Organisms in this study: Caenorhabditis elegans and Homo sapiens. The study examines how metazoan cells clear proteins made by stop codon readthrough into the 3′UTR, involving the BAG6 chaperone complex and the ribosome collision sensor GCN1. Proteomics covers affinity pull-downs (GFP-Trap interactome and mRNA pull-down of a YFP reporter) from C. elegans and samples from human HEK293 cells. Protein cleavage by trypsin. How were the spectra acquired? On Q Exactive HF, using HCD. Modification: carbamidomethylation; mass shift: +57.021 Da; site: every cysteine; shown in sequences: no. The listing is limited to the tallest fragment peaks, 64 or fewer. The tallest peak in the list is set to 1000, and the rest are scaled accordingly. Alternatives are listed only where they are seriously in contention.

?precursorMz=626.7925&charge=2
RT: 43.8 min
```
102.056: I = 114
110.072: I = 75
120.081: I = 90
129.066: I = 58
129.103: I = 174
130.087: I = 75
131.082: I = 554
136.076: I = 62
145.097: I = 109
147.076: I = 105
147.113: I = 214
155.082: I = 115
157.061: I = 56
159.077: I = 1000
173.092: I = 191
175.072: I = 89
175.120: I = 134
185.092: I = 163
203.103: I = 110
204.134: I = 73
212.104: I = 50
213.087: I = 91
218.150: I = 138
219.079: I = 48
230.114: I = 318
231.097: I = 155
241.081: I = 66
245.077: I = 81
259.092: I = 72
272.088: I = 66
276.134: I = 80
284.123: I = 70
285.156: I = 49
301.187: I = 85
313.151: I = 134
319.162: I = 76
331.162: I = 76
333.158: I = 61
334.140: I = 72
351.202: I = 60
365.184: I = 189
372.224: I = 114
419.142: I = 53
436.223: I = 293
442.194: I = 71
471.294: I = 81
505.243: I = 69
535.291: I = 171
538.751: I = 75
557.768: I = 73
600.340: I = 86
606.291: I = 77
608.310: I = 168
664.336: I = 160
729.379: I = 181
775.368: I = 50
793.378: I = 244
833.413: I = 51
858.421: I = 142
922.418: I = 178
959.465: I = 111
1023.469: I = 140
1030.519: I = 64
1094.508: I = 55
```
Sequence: SAATEEEVAM[+15.9949]AK (firm)
PTMs: oxidation on M10; Calculated mass: 1251.5653 Da; Error: +4.1 ppm; Share of listed intensity explained: 75%; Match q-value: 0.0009; Source protein: Cytochrome b-c1 complex subunit 1, mitochondrial (ucr-1, P98080); Protein positions: 372-383; Organism: Caenorhabditis elegans; Residues the ladder does not order: S1-A2
Ion assignments:
```
102.056: I = 114 immonium E
110.072: I = 75 ?
120.081: I = 90 ?
129.066: I = 58 ?
129.103: I = 174 y1-H2O
130.087: I = 75 y1-NH3
131.082: I = 554 a2
136.076: I = 62 ?
145.097: I = 109 internal-AT-CO
147.076: I = 105 ?
147.113: I = 214 y1
155.082: I = 115 internal-AT-H2O
157.061: I = 56 ?
159.077: I = 1000 b2
173.092: I = 191 internal-AT
175.072: I = 89 ?
175.120: I = 134 ?
185.092: I = 163 ?
203.103: I = 110 internal-TE-CO
204.134: I = 73 ?
212.104: I = 50 b3-H2O
213.087: I = 91 internal-TE-H2O
218.150: I = 138 y2
219.079: I = 48 internal-AM[+15.9949]
230.114: I = 318 b3
231.097: I = 155 internal-TE
241.081: I = 66 internal-EE-H2O
245.077: I = 81 ?
259.092: I = 72 internal-EE
272.088: I = 66 ?
276.134: I = 80 ?
284.123: I = 70 ?
285.156: I = 49 ?
301.187: I = 85 y3-CH4SO
313.151: I = 134 b4-H2O
319.162: I = 76 ?
331.162: I = 76 b4
333.158: I = 61 ?
334.140: I = 72 ?
351.202: I = 60 ?
365.184: I = 189 y3
372.224: I = 114 y4-CH4SO
419.142: I = 53 ?
436.223: I = 293 y4
442.194: I = 71 b5-H2O
471.294: I = 81 y5-CH4SO
505.243: I = 69 ?
535.291: I = 171 y5
538.751: I = 75 y10-H2O(2+)
557.768: I = 73 ?
600.340: I = 86 y6-CH4SO
606.291: I = 77 ?
608.310: I = 168 ?
664.336: I = 160 y6
729.379: I = 181 y7-CH4SO
775.368: I = 50 y7-H2O
793.378: I = 244 y7
833.413: I = 51 ?
858.421: I = 142 y8-CH4SO
922.418: I = 178 y8
959.465: I = 111 y9-CH4SO
1023.469: I = 140 y9
1030.519: I = 64 ?
1094.508: I = 55 y10
```